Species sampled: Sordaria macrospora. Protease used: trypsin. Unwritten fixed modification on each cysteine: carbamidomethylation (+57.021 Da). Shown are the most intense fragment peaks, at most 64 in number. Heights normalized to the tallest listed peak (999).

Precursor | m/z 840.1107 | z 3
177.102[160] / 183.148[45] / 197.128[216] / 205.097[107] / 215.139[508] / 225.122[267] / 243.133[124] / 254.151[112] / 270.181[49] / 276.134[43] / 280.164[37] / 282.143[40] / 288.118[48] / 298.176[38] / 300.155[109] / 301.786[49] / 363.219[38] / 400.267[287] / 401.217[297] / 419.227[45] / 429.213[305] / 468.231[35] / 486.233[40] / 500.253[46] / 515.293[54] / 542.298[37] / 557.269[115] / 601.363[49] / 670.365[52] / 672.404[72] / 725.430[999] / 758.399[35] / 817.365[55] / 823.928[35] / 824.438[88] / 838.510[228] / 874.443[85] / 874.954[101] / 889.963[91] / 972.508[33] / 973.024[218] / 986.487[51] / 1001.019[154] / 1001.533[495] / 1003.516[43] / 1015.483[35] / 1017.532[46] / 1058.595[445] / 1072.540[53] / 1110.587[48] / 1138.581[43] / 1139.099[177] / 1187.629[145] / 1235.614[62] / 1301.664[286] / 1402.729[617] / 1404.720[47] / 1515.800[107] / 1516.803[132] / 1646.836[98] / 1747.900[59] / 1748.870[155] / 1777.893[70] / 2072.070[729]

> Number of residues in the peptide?
23 amino acid residues.

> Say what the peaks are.
- 400.27: y3 +RPK
- 515.29: y4 +D
- 725.43: y6 +PI
- 363.22: y6++
- 838.51: y7 +L
- 1058.60: y9 +GY
- 1187.63: y10 +E
- 1301.66: y11 +N
- 1402.73: y12 +T
- 1515.80: y13 +I
- 758.40: y13++
- 1646.84: y14 +M
- 823.93: y14++
- 1747.90: y15 +T
- 874.44: y15++
- 972.51: y17++ +PV
- 1001.02: y18++ +G
- 2072.07: y19 +A
- 1138.58: y21++ +GF
- 243.13: b2 +EL
- 300.16: b3 +G
- 225.12: b2-H2O
- 282.14: b3-H2O
- 429.21: b4-H2O
- 500.25: b5-H2O
- 557.27: b6-H2O
- 215.14: a2
- 177.10: int GF-CO
- 197.13: int PV
- 205.10: int GF
- 254.15: int GPV
- 276.13: int GFA
- 280.16: int PVT-H2O
- 298.18: int PVT
- 542.30: int PVTMI
- 1516.80: y13 isotope

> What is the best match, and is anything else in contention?
#1 ELGFAGPVTMITNEGYLPIDRPK (good, 90%)

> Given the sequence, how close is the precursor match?
Calculated m/z 840.1052 implies an error of +6.6 ppm.